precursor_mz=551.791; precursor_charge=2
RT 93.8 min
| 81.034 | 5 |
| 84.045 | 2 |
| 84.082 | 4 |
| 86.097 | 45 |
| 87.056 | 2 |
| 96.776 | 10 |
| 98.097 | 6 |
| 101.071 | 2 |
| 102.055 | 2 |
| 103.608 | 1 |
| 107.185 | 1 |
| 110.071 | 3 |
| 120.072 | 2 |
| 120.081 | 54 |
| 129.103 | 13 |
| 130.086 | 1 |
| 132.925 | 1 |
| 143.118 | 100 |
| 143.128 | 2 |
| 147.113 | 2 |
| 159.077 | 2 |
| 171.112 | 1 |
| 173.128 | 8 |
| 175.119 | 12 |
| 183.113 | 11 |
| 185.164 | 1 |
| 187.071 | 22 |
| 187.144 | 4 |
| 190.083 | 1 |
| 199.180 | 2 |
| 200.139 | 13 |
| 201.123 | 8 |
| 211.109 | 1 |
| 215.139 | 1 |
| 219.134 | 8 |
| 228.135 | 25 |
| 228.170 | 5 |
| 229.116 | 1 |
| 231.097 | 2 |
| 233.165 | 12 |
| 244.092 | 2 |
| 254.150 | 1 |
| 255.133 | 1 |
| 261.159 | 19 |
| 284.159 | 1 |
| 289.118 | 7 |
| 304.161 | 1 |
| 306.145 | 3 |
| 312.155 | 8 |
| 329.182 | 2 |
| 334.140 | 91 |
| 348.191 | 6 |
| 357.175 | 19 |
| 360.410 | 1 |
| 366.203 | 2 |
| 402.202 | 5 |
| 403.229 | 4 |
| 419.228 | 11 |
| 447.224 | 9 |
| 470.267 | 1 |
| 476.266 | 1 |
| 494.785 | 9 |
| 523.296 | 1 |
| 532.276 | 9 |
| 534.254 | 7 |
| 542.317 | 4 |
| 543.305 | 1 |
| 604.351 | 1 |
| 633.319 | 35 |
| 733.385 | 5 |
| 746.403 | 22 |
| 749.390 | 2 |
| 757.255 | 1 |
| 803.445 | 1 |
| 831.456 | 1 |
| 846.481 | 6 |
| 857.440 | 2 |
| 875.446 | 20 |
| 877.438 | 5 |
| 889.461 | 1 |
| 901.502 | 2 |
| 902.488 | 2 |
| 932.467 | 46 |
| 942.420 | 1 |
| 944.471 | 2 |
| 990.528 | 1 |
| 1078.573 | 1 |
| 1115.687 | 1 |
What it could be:
1. [Carbamidomethyl]-LGEITEVER 0.80
Neutral mass: 1101.567 Da
Assigned peaks: 84.05 -> E-H2O immonium, 86.10 -> L/I immonium, 102.06 -> E immonium, 143.12 -> a1, 159.08 -> GE-CO internal, 171.11 -> b1, 175.12 -> y1, 187.07 -> GE internal, 187.14 -> IT-CO internal, 200.14 -> a2, 201.12 -> EV-CO internal, 211.11 -> EV-H2O internal, 215.14 -> IT internal, 228.14 -> b2, 229.12 -> EV internal, 231.10 -> TE internal, 304.16 -> y2, 329.18 -> a3, 357.18 -> b3, 403.23 -> y3, 532.28 -> y4, 633.32 -> y5, 746.40 -> y6, 857.44 -> y7-H2O, 875.45 -> y7, 932.47 -> y8

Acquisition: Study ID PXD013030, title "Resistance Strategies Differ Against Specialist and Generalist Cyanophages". Experimental condition: organism: Synechococcus; treatment: cyanophage infection. Peptides were generated by digestion with trypsin. MS2 spectra: HCD, acquired on Q Exactive.